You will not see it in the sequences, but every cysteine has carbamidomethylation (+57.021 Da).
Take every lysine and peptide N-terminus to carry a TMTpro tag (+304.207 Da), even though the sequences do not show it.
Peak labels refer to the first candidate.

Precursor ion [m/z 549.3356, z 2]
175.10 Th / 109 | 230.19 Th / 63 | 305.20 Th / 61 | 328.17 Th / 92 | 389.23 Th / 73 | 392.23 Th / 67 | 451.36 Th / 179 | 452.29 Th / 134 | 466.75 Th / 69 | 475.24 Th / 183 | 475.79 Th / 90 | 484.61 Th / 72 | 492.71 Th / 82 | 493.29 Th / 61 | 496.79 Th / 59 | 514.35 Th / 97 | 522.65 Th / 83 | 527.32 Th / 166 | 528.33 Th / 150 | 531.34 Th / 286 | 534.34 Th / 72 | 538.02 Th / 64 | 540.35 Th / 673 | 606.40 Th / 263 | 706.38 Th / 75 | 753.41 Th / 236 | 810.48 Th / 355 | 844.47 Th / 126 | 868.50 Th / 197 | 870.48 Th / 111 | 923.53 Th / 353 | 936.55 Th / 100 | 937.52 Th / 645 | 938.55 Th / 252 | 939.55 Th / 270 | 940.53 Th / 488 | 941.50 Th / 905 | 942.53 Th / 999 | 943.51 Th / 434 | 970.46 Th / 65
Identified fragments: y1 at 175.10, y6 at 706.38, b1 at 392.23, b2 at 493.29, b3 at 606.40, b4 at 753.41, b5 at 810.48, b6 at 923.53, y3-17 at 328.17, b2-18 or y4-17 at 475.24, parent-18^2 at 540.35
Call: STIFGLR, 0.99
PTMs: only the fixed ones; Cleavages seen: 6 of 6; Neutral mass: 1096.657 Da; Residues whose order the peaks leave open: none

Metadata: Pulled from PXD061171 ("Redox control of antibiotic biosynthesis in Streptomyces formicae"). The sample was taken from Streptomyces formicae. Digested with trypsin. Data were collected with CID fragmentation on Orbitrap Eclipse. Fragment masses are of low resolution, good to about 0.5 m/z.